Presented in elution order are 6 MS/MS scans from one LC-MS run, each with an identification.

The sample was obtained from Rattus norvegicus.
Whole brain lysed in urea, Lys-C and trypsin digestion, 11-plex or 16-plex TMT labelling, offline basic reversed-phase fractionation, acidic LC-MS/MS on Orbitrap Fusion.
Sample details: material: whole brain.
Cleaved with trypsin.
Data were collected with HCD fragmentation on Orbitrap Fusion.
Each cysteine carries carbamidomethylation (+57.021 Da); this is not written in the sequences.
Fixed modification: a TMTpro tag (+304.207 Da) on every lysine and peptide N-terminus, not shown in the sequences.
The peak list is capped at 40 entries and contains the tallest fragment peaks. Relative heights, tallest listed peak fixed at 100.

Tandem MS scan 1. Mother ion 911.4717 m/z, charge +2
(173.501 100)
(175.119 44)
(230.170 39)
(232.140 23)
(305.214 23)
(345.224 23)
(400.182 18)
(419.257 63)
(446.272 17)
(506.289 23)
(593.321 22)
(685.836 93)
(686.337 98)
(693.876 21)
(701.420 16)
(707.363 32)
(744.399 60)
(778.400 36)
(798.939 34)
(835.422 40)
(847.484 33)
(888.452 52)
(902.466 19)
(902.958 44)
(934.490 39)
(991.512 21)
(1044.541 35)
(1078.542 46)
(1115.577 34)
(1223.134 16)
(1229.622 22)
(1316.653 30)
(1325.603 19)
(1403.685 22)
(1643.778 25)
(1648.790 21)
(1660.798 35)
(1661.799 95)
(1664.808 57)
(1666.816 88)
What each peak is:
- y1, 175.119
- y2, 232.140
- whole tag, 305.214
- y3, 345.224
- internal PSNT, 400.182
- b1, 419.257
- y4, 446.272
- b2, 506.289
- b3, 593.321
- b4, 707.363
- y7, 744.399
- b5, 778.400
- b6, 835.422
- y9, 888.452
- precursor-H2O^2, 902.466
- precursor-NH3^2, 902.958
- b7, 934.490
- b8, 991.512
- y11, 1044.541
- b9, 1078.542
- y12, 1115.577
- y13, 1229.622
- y14, 1316.653
- y15, 1403.685
Best candidate: NSSNAGVGSPSNTIGR (prob. 99%)
Modified residues: only the fixed ones | Formula: C67[13C]7H125N23[15N]2O28 | Calculated monoisotopic mass: 1820.9301 Da | Organism: Rattus norvegicus

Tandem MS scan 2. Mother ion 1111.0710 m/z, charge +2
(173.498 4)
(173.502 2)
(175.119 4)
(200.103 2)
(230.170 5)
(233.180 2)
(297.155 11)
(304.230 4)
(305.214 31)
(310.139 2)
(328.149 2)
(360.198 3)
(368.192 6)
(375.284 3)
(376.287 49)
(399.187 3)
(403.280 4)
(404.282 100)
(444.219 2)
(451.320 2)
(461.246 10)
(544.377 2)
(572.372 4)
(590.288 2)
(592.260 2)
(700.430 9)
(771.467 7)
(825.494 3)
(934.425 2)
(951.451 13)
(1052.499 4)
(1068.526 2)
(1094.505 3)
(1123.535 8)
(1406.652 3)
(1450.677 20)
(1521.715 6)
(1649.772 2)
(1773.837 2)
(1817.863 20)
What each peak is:
- y1, 175.119
- internal AQ, 200.103
- internal PAQ, 297.155
- whole tag, 305.214
- internal PTE-H2O, 310.139
- internal PTE, 328.149
- y3, 360.198
- internal PAQA, 368.192
- a1, 376.287
- internal APTE, 399.187
- b1, 404.282
- y4-NH3, 444.219
- y4, 461.246
- a3, 544.377
- b3, 572.372
- y5, 590.288
- internal PTYET, 592.260
- b4, 700.430
- b5, 771.467
- y8-NH3, 934.425
- y8, 951.451
- y9, 1052.499
- y10, 1123.535
- y13, 1450.677
- y14, 1521.715
- y15, 1649.772
- y17, 1817.863
Best candidate: VPAQAPTEATPTYETGQR (prob. 99%)
Modified residues: only the fixed ones | Formula: C90[13C]7H154N24[15N]2O33 | Calculated monoisotopic mass: 2220.1347 Da | Organism: Rattus norvegicus

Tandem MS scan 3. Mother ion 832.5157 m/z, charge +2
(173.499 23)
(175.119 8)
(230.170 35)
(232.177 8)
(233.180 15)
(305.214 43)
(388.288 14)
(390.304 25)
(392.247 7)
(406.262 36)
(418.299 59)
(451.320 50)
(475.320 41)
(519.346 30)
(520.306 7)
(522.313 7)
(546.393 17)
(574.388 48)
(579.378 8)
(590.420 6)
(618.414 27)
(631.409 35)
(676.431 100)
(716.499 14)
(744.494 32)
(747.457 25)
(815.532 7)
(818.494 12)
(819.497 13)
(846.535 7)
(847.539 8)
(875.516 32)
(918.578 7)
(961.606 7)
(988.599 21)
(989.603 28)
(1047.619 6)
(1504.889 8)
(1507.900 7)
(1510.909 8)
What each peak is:
- whole tag, 305.214
- b1, 406.262
- y1, 451.320
- b2, 519.346
- y2, 579.378
- a3, 590.420
- b3, 618.414
- y3, 676.431
- b4, 747.457
- b5, 818.494
- y5, 846.535
- y5 iso1, 847.539
- b6, 875.516
- b7, 988.599
Best candidate: TLVEAGLPQK (prob. 99%)
Modified residues: only the fixed ones | Formula: C63[13C]14H132N14[15N]4O21 | Calculated monoisotopic mass: 1663.0166 Da

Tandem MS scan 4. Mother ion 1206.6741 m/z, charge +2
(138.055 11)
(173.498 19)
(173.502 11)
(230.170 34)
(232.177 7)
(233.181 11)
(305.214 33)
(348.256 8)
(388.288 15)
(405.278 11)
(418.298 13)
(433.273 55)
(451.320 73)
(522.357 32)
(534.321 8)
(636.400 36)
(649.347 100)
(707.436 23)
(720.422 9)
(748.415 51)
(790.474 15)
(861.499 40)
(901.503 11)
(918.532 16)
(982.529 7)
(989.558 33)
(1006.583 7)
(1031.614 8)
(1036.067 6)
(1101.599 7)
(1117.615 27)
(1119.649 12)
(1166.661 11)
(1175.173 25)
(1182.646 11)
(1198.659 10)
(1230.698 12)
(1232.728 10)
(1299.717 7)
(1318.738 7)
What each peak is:
- whole tag, 305.214
- a1, 405.278
- b1, 433.273
- y1, 451.320
- y2, 522.357
- b2, 534.321
- y3, 636.400
- b3, 649.347
- y4, 707.436
- a4, 720.422
- b4, 748.415
- y5-CH4SO, 790.474
- b5, 861.499
- y6-CH4SO, 918.532
- y6, 982.529
- b6, 989.558
- y7-CH4SO, 1031.614
- b7, 1117.615
- y8, 1182.646
- b8, 1230.698
- b9-H2O, 1299.717
Best candidate: QTDVLQQLSIQM[Oxidation]ANAK (prob. 99%)
Modified residues: oxidation on M12 | Formula: C91[13C]14H180N24[15N]4O33S | Calculated monoisotopic mass: 2411.3339 Da

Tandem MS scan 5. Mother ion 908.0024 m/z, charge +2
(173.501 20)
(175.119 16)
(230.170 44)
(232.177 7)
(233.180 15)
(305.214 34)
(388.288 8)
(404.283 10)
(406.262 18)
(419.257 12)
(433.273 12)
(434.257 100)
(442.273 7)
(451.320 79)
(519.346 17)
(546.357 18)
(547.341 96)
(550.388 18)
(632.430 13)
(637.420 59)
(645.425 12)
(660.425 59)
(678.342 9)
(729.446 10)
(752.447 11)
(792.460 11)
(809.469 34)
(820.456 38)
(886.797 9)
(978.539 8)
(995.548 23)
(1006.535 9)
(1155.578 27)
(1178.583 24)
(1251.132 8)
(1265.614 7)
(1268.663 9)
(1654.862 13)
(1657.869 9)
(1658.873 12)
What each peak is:
- whole tag, 305.214
- a1, 406.262
- b1, 434.257
- y1, 451.320
- a2, 519.346
- b2, 547.341
- y2, 550.388
- a3, 632.430
- y3, 637.420
- b3, 660.425
- y4, 752.447
- a4, 792.460
- y5, 809.469
- b4, 820.456
- a5, 978.539
- y6, 995.548
- b5, 1006.535
- y7, 1155.578
- b7, 1178.583
- b8, 1265.614
- y8, 1268.663
Best candidate: ELICWGDSVK (prob. 99%)
Modified residues: only the fixed ones | Formula: C69[13C]14H133N15[15N]4O23S | Calculated monoisotopic mass: 1813.9894 Da | Organism: Rattus norvegicus

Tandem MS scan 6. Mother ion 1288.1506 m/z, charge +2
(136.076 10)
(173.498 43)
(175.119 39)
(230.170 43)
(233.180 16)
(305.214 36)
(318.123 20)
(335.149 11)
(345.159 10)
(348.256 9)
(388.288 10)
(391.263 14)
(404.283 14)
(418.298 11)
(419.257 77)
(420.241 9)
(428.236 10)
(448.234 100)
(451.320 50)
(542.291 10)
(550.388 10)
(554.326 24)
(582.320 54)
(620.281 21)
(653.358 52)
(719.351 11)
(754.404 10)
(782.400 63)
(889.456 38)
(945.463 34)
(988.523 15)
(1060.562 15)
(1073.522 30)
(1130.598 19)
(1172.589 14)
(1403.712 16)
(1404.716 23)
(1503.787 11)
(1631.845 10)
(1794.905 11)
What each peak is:
- imm. Y, 136.076
- y1, 175.119
- whole tag, 305.214
- y2-NH3, 318.123
- y2, 335.149
- internal CLA, 345.159
- a1, 391.263
- b1, 419.257
- y3, 448.234
- a2, 554.326
- b2, 582.320
- y5, 620.281
- b3, 653.358
- y6, 719.351
- a4, 754.404
- b4, 782.400
- y8, 889.456
- b5, 945.463
- y9, 988.523
- b6, 1073.522
- y11, 1130.598
- b7, 1172.589
- y13, 1403.712
- y13 iso1, 1404.716
Best candidate: NYAEYQVCLAAVGLVGDLCR (prob. 99%)
Modified residues: only the fixed ones | Formula: C106[13C]7H180N28[15N]2O34S2 | Calculated monoisotopic mass: 2574.2895 Da | Organism: Rattus norvegicus